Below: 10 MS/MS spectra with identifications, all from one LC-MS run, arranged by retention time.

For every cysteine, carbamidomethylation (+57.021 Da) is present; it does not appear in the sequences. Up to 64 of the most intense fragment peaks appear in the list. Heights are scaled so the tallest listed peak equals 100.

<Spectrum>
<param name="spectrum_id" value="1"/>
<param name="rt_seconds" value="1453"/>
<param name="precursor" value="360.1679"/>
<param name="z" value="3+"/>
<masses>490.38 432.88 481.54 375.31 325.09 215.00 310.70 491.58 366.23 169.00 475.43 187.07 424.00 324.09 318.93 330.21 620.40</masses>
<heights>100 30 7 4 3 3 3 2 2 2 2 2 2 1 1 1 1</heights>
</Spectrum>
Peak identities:
215.00 b2
310.70 y5++
330.21 b3
366.23 y6-H2O++
375.31 y6++
432.88 y7++
490.38 y8++
620.40 y5
Sequence: VDDESEKKE (99%)
Modified residues: none | Mass error: -0.7 ppm | Residues the ladder does not order: S5-E9

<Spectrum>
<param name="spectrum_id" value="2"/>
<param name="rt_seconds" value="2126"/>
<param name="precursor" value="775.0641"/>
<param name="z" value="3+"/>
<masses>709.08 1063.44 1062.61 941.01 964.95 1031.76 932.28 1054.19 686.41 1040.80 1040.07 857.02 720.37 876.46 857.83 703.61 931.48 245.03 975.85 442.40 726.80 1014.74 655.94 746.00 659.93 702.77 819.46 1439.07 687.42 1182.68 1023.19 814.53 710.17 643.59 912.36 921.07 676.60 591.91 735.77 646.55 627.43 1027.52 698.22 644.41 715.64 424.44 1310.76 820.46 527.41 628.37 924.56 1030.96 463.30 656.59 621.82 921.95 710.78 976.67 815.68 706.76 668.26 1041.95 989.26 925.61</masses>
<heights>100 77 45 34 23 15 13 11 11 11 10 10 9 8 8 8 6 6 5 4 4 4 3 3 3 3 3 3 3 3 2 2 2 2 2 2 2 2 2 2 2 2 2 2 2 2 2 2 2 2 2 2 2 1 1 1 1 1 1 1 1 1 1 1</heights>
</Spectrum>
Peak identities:
245.03 y2
643.59 y17+++
676.60 y18+++
686.41 y6
687.42 y6 13C
709.08 y19+++
720.37 b20-H2O+++ or b20-NH3+++
814.53 y7
815.68 y7 13C
857.02 y15++
921.07 y16++
964.95 y17++
975.85 b18++
1040.07 b19++
1062.61 y19++
1182.68 y10-H2O
Sequence: AQPVSKPKESAEEQKPSKEPE (90%)
Modified residues: none | Mass error: +0.1 ppm | Residues the ladder does not order: A1-Q2, P7-Q14, P16-K18, P20-E21

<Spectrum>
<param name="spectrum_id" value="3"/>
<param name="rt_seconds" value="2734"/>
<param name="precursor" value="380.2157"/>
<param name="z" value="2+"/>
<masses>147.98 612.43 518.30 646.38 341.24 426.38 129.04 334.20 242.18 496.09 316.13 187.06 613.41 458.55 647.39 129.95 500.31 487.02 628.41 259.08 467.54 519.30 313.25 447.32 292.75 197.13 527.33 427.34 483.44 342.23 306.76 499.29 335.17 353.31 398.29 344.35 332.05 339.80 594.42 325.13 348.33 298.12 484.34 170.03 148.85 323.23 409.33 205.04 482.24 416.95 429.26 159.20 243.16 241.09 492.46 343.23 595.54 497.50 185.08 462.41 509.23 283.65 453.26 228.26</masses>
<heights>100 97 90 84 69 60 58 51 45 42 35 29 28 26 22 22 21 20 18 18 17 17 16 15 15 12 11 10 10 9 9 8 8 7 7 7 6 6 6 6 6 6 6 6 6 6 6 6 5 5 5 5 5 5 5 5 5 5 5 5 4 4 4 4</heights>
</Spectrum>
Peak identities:
147.98 y1
242.18 b2
306.76 b6++
313.25 b3
334.20 y3
409.33 b4-NH3
426.38 b4
427.34 b4 13C
429.26 y4-H2O
447.32 y4
483.44 b5
500.31 y5-H2O
518.30 y5
519.30 y5 13C
594.42 b6-H2O
612.43 b6
613.41 b6 13C
628.41 y6-H2O
646.38 y6
647.39 y6 13C
Sequence: IKALGEE (95%)
Modified residues: none | Mass error: -0.8 ppm | Residues the ladder does not order: none

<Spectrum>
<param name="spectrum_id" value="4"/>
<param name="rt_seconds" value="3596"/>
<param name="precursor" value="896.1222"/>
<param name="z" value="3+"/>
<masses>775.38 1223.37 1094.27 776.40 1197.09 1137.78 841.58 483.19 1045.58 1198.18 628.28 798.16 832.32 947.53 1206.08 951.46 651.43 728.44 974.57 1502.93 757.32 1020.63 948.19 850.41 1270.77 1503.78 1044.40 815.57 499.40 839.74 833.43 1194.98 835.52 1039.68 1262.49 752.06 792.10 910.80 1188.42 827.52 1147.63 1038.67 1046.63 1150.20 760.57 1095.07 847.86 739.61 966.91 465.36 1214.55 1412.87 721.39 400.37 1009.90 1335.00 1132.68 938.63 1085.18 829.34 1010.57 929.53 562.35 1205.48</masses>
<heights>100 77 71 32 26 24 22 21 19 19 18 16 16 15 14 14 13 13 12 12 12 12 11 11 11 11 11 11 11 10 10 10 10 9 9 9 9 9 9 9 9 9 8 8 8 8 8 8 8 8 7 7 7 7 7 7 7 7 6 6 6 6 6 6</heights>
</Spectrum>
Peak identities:
483.19 b5-NH3
651.43 b7-NH3
752.06 y15++
775.38 y7
776.40 y7 13C
850.41 b9-H2O or y17-H2O++
947.53 b20-H2O++
951.46 b10-H2O
966.91 y19++
974.57 y9
1009.90 y20++
1038.67 b11-H2O
1039.68 b22-H2O++ or b11-NH3
1045.58 y10
1046.63 y10 13C
1085.18 y22-H2O++
1094.27 y22++
1132.68 y11
1137.78 y23++
1194.98 y24++
1206.08 b25++
1223.37 y25++
1502.93 y15
1503.78 y15 13C
Sequence: QLGNSPASITSKPATTSAAQPSSKVEE (99%)
Modified residues: none | Mass error: -0.4 ppm | Residues the ladder does not order: Q1-L2, P6-A7, I9-K12, P13-T16, A19-Q20, P21-V25

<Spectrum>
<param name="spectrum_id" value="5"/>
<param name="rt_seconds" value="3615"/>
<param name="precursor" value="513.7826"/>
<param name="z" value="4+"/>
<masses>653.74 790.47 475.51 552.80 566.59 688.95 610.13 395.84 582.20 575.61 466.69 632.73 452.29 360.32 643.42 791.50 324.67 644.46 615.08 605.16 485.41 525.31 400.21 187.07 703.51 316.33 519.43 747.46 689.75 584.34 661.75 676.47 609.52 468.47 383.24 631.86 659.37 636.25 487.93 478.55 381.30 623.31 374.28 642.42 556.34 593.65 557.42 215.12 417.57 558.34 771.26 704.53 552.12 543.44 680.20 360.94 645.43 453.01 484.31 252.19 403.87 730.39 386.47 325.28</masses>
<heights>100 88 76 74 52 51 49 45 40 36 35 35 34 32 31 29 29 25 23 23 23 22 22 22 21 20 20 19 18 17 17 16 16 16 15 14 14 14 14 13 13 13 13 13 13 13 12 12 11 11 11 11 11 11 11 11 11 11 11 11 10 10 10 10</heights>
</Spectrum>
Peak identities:
374.28 b6++
395.84 y7++
400.21 b3
452.29 y8++
475.51 b8++
519.43 y4
552.80 y10++
566.59 b10-H2O++
575.61 b10++
610.13 y11++
631.86 b11++
653.74 y12++
659.37 b5-NH3
676.47 b5
688.95 y13++
703.51 y6
704.53 y6 13C
730.39 b6-NH3
747.46 b6
790.47 y7
791.50 y7 13C
Sequence: KRDIYASDVTISAIRSKE (99%)
Modified residues: none | Mass error: +0.1 ppm | Residues the ladder does not order: K1-D3, I4-Y5, V9-T10, A13-I14, R15-E18

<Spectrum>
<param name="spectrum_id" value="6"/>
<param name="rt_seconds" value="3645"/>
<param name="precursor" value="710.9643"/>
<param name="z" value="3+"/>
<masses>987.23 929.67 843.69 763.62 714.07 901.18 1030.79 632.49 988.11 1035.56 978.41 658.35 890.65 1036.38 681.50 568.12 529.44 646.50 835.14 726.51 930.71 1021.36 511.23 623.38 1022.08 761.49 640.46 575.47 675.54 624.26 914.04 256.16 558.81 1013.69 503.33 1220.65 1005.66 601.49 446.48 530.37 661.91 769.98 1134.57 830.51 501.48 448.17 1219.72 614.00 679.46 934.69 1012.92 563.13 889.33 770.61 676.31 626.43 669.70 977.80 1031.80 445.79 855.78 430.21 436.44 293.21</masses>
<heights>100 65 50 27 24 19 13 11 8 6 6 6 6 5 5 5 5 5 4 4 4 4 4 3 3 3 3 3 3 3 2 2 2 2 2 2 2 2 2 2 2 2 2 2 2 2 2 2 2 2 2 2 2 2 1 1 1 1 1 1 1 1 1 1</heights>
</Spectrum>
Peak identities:
256.16 b3-H2O
558.81 y9-H2O++
623.38 y10-H2O++
632.49 y10++
646.50 y5
714.07 y11++
761.49 y6
763.62 y12++
843.69 y13++
890.65 y7
901.18 y14++
929.67 y15++
987.23 y16++
1030.79 y17++
Sequence: ASDGDCVYEEDEDTRKLE (99%)
Modified residues: only the fixed ones | Mass error: +0.7 ppm | Residues the ladder does not order: E9-D11, T14-E18

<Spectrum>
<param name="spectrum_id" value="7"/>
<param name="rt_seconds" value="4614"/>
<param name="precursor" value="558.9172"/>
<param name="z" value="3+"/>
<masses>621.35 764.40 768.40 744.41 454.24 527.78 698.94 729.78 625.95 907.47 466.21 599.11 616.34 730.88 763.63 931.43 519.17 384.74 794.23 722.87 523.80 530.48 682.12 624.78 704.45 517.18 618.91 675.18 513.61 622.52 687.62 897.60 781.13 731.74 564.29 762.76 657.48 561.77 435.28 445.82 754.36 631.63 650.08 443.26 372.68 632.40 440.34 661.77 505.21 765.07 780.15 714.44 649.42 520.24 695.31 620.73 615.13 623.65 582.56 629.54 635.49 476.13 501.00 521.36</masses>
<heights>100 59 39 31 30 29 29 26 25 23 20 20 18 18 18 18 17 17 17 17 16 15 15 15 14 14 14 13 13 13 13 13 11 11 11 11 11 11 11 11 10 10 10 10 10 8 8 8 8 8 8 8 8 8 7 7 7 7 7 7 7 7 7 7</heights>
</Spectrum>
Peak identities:
372.68 b6++
384.74 y6++
435.28 y3
454.24 b7++
466.21 y7++
517.18 b4
527.78 b8++
530.48 y8++
564.29 y4
616.34 b5
620.73 b10++
621.35 y5
622.52 y5 13C
698.94 b11++
744.41 b6
764.40 b12++
768.40 y6
907.47 b7
931.43 y7
Sequence: RNDMVQYFGERME (99%)
Modified residues: none | Mass error: +0.5 ppm | Residues the ladder does not order: R1-M4

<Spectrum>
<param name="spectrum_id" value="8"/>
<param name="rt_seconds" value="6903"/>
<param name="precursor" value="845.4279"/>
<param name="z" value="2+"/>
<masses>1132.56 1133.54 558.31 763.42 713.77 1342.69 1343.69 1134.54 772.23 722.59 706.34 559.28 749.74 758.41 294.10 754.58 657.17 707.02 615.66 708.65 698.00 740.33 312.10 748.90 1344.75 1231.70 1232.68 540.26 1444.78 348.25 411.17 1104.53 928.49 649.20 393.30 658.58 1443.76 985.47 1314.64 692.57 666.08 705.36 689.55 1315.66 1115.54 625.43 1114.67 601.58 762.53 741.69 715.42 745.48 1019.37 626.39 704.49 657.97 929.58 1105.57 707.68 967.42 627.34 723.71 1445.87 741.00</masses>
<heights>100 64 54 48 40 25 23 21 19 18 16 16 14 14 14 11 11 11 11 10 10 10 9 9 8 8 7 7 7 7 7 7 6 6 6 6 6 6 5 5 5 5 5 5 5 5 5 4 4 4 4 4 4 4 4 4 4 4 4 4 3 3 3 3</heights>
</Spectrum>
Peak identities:
348.25 y3
540.26 y5-H2O
558.31 y5
559.28 y5 13C
625.43 b5
658.58 y12++
705.36 y6
722.59 b13++ or b6-H2O
740.33 b6
762.53 y7
772.23 b14++
928.49 b8
929.58 b8 13C
967.42 b9-H2O
985.47 b9
1104.53 a10
1114.67 b10-H2O
1115.54 b10-NH3
1132.56 b10
1133.54 b10 13C
1314.64 a12
1342.69 b12
1343.69 b12 13C
1443.76 b13
1444.78 y13-H2O
1445.87 y13-H2O 13C
Sequence: LNFHLDTSGFPITVE (99%)
Modified residues: none | Mass error: +0.2 ppm | Residues the ladder does not order: L1-F3, H4-L5, T7-S8, P11-I12

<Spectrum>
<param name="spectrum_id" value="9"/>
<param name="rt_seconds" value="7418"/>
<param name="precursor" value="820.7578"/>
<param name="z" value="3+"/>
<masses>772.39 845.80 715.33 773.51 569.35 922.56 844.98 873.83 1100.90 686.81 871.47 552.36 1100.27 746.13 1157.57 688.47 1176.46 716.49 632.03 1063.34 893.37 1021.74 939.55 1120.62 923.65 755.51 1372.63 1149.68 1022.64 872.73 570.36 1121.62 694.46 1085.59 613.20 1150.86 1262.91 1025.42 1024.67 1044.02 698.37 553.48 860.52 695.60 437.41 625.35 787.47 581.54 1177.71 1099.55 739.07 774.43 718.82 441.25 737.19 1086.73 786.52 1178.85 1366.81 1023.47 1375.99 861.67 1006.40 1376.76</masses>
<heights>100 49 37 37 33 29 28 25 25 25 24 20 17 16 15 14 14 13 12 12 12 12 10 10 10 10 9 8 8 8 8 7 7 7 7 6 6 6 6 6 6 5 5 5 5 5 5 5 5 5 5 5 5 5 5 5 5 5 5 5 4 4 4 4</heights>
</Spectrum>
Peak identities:
441.25 b5
552.36 b6-NH3
553.48 b6-NH3 13C
569.35 b6
570.36 b6 13C
632.03 b13++
688.47 b14++
698.37 y6-NH3
715.33 y6
716.49 y6 13C
746.13 b15++
772.39 y7
773.51 y7 13C
786.52 b16-H2O++
844.98 b17++
871.47 y8
873.83 b18++
939.55 b10
1085.59 y10
1086.73 y10 13C
1100.27 b22++
1149.68 b12
1150.86 b12 13C
1157.57 b23++
Sequence: AIANAQPGSEPLLIDVVGPDQINE (90%)
Modified residues: none | Mass error: -1.1 ppm | Residues the ladder does not order: A1-A5, P7-E10, P11-L12, P19-I22

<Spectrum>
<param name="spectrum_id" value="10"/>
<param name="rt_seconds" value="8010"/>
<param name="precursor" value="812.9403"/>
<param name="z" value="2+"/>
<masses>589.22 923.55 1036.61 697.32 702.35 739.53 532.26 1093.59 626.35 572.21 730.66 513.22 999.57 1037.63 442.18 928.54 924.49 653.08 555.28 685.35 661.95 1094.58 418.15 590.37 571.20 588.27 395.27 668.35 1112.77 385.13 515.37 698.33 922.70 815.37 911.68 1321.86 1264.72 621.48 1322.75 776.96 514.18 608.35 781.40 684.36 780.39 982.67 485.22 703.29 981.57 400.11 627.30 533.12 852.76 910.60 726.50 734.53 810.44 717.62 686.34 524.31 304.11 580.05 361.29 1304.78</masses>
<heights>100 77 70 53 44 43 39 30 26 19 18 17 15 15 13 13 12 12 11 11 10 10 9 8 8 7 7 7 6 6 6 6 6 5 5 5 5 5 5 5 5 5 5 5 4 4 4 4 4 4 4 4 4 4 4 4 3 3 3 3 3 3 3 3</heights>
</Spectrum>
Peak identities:
304.11 y2
361.29 y3
400.11 b3
418.15 y4
485.22 a4
513.22 b4
532.26 y5
533.12 y5 13C
571.20 y6-H2O
572.21 y6-NH3
589.22 y6
590.37 y6 13C
608.35 b5-H2O
626.35 b5
627.30 b5 13C
653.08 y13-H2O++
661.95 y13++
684.36 y7-H2O
685.35 y7-NH3
686.34 y7-NH3 13C
697.32 b6
698.33 b6 13C
702.35 y7
703.29 y7 13C
726.50 y14++
739.53 b14++
810.44 b7
815.37 y8
910.60 y9-H2O
923.55 b8
924.49 b8 13C
928.54 y9
981.57 y10-H2O
999.57 y10
1036.61 b9
1037.63 b9 13C
1093.59 b10
1112.77 y11
1264.72 b12
1321.86 b13
Sequence: [+42.0106]-MEPIIALLIGNGGRE (99%)
Modified residues: acetylation on the N-terminus | Mass error: +0.4 ppm | Residues the ladder does not order: none

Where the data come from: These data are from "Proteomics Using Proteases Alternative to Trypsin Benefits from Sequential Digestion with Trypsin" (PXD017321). The material is from Schizosaccharomyces pombe OY26. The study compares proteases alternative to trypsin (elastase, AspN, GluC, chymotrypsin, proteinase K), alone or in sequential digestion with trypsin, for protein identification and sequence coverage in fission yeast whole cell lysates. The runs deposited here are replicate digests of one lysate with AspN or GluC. The proteins were cleaved with Glu-C. Run on LTQ Orbitrap Elite, fragmented with CID. Expect fragment mass errors of up to 0.5 m/z.